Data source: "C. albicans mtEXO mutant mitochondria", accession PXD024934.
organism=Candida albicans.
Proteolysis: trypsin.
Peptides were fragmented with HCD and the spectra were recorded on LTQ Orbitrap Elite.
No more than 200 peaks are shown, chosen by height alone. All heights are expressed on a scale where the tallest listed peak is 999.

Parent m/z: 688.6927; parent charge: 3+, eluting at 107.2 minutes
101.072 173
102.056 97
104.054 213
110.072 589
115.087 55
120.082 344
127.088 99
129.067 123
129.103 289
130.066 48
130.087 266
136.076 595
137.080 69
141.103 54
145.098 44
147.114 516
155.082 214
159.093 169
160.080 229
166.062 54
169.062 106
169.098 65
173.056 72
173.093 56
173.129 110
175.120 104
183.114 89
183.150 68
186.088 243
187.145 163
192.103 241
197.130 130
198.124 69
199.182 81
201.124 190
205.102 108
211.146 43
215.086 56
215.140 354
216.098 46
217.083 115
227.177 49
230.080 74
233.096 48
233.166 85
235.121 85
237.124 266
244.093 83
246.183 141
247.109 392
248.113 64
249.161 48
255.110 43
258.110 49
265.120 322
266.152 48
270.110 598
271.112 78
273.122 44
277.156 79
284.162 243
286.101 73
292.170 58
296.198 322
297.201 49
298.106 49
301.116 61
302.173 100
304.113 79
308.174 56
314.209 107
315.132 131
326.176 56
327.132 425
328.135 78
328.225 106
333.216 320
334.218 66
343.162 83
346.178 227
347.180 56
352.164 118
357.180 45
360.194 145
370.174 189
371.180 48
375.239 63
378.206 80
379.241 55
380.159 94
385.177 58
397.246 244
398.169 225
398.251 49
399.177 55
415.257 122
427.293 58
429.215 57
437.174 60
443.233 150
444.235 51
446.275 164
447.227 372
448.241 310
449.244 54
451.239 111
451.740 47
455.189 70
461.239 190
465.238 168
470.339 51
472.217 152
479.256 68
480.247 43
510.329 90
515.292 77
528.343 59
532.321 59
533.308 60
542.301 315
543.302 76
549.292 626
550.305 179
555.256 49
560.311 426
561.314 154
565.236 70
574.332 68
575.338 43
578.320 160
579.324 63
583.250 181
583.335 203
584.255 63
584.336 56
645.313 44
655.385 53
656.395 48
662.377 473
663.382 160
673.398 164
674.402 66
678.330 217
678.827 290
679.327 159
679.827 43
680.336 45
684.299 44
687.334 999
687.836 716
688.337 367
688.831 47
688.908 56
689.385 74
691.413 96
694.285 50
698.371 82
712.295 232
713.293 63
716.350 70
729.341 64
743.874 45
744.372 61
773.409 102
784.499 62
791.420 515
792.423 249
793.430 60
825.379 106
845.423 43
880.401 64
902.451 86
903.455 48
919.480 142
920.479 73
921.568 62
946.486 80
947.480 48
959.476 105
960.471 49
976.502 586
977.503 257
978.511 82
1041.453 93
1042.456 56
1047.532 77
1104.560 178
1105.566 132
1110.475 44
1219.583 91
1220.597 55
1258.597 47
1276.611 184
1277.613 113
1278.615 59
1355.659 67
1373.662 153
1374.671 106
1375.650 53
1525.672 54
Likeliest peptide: YTVTLIPGDGAGQEITDSVK (very high, 99%)
Molecular formula: C90H146N22O33
Error: +6.8 ppm
Matched intensity: 60%
Bond coverage: 17 of 19
Source protein: Isocitrate dehydrogenase [NAD] subunit 1, mitochondrial (IDH1, A0A1D8PEM5)
Protein positions: 33-52
Observed mass: 2063.056 Da
Residues the ladder does not order: Y1-T2, V3-T4
Annotation:
147.11 → y1
246.18 → y2
333.22 → y3
448.24 → y4
549.29 → y5
662.38 → y6
791.42 → y7
919.48 → y8
976.50 → y9
1047.53 → y10
1104.56 → y11
1219.58 → y12
1276.61 → y13
1373.66 → y14
743.87 → y15(2+)
265.12 → b2
465.24 → b4
578.32 → b5
691.41 → b6
129.10 → y1-18
130.09 → y1-17
773.41 → y7-18
902.45 → y8-17
451.24 → y8-18(2+)
959.48 → y9-17
1258.60 → y13-18
1355.66 → y14-18
678.33 → y14-18(2+)
678.83 → y14-17(2+)
247.11 → b2-18
346.18 → b3-18
447.23 → b4-18
560.31 → b5-18
673.40 → b6-18
237.12 → a2
127.09 → int. PG-28
129.07 → int. GA
155.08 → int. PG
173.06 → int. GD
173.13 → int. TV-28
183.11 → int. TV-18
183.15 → int. IP-28
186.09 → int. GQ
187.15 → int. TL-28
197.13 → int. TL-18
199.18 → int. LI-28
201.12 → int. TV
211.15 → int. IP
215.14 → int. TL
217.08 → int. TD
227.18 → int. LI
230.08 → int. GDG
244.09 → int. DGA
258.11 → int. QE
270.11 → int. PGD
284.16 → int. TVT-18
296.20 → int. VTL-18
301.12 → int. GDGA
302.17 → int. TVT
304.11 → int. TDS
314.21 → int. VTL
315.13 → int. GQE
327.13 → int. PGDG
328.23 → int. TLI
398.17 → int. PGDGA
415.26 → int. TVTL
427.29 → int. VTLI
455.19 → int. PGDGAG
101.07 → immonium Q
102.06 → immonium E
136.08 → immonium Y
137.08 → immonium Y+i
248.11 → b2-18+i
271.11 → int. PGD+i
297.20 → int. VTL-18+i
328.14 → int. PGDG+i
334.22 → y3+i
347.18 → b3-18+i
449.24 → y4+i
451.74 → y8-18(2+)+i
561.31 → b5-18+i
579.32 → b5+i
663.38 → y6+i
674.40 → b6-18+i
679.33 → y14-17(2+)+i
679.83 → y14-17(2+)+2i
744.37 → y15(2+)+i
792.42 → y7+i
793.43 → y7+2i
903.46 → y8-17+i
920.48 → y8+i
960.47 → y9-17+i
977.50 → y9+i
978.51 → y9+2i
1105.57 → y11+i
1220.60 → y12+i
1277.61 → y13+i
1278.62 → y13+2i
1374.67 → y14+i